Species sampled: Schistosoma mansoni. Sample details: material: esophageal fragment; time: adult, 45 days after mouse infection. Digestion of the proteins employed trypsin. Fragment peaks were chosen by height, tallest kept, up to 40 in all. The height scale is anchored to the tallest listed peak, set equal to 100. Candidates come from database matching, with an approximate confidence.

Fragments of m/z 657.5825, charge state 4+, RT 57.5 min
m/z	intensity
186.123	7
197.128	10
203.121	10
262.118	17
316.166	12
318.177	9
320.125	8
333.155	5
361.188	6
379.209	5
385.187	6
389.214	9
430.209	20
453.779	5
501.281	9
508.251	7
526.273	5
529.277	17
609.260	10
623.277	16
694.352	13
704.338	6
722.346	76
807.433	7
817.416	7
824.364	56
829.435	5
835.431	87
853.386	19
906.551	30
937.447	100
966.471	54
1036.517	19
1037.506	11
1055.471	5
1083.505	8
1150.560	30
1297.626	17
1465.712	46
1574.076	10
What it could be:
* LAGHEDVIMPVPAFNVIN(-nh3)GGSHAGNK (medium)
Neutral mass: 2626.301 Da
Matched peaks:
937.447,y10
835.431,b8
722.346,b7
824.364,y9
966.471,b9
1465.712,y15
1150.560,y12
430.209,int PAFN
1036.517,y11
1297.626,y13
262.118,int FN
529.277,int PAFNV
623.277,b6
694.352,a7
316.166,int PAF
197.128,int PV
389.214,y4
318.177,y3
508.251,b5
817.416,b8-H2O
807.433,a8
704.338,b7-H2O
361.188,int FNV
333.155,int AFN
379.209,b4
526.273,y5